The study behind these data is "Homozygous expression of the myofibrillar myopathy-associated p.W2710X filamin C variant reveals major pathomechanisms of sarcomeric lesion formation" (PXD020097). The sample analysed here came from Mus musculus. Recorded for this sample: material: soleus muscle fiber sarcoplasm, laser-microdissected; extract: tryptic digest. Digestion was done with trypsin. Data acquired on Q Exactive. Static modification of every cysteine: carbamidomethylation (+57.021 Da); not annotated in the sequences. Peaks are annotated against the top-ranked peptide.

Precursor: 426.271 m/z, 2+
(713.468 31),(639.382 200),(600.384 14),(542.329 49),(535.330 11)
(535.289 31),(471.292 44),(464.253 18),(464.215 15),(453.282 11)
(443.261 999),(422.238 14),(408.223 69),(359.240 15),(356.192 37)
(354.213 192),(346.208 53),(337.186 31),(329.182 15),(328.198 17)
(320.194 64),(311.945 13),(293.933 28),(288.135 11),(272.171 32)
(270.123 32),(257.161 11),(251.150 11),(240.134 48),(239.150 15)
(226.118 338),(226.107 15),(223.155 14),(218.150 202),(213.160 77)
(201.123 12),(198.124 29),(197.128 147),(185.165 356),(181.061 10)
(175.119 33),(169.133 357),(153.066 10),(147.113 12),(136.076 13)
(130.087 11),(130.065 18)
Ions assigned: internal PV-CO 169.13, a2 185.17, internal PV 197.13, internal PQ-CO 198.12, y2-NH3 201.12, b2 213.16, y2 218.15, internal PQ 226.12, internal QK 257.16, y6²⁺ 320.19, y3-H2O 328.20, y3-NH3 329.18, y3 346.21, internal PQK 354.21, internal PVPQ 422.24, y4 443.26, internal VPQK 453.28, y5 542.33, y6 639.38
Proposed peptides:
- VLPVPQKA [very strong, 99%]
Modifications: none
Chemical formula: C40H70N10O10
Calculated monoisotopic mass: 850.5276 Da
Intensity explained: 83%
Species: Bos taurus
Order not shown by the fragments: V1-L2, K7-A8